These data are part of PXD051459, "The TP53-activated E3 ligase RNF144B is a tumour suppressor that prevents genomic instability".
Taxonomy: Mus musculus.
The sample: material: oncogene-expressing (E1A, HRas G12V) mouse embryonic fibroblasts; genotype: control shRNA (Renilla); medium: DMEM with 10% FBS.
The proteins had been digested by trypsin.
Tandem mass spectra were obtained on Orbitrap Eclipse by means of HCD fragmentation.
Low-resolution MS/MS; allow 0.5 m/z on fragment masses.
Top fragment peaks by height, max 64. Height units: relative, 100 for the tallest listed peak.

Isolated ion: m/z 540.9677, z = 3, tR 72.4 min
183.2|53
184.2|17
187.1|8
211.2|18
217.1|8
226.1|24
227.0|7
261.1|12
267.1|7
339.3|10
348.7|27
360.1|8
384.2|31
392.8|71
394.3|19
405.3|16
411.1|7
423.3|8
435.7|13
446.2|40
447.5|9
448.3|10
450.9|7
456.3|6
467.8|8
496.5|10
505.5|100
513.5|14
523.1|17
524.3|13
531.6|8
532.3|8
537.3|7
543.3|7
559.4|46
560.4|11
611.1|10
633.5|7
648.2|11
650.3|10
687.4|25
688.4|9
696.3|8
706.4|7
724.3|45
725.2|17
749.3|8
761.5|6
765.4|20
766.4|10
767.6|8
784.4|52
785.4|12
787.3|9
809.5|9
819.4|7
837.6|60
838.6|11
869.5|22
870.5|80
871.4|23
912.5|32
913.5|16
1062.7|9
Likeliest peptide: SLLHC[+57.0215]LLPQLSSPR
Reliability: 99%
Competing matches: nothing close
Molecular formula: C71H121N21O20S; Calculated mass: 1619.8817 Da; Share of listed intensity explained: 51%; Bond coverage: 7 of 13; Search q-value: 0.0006; Protein match: Cullin-associated NEDD8-dissociated protein 2 (Cand2, Q6ZQ73); Protein's organism: Mus musculus; Peptide ends: one end was not made by the enzyme
Peaks accounted for:
  446.2 y4
  559.4 y5
  687.4 y6
  784.4 y7
  392.8 y7^2
  505.5 y9^2
  226.1 b4^2
  611.1 b5
  724.3 b6
  837.6 b7
  467.8 b8^2
  1062.7 b9
  183.2 b2-H2O
  706.4 b6-H2O
  819.4 b7-H2O
  423.3 a4
  696.3 a6
  560.4 y5 isotope
  688.4 y6 isotope
  725.2 b6 isotope
  785.4 y7 isotope
  838.6 b7 isotope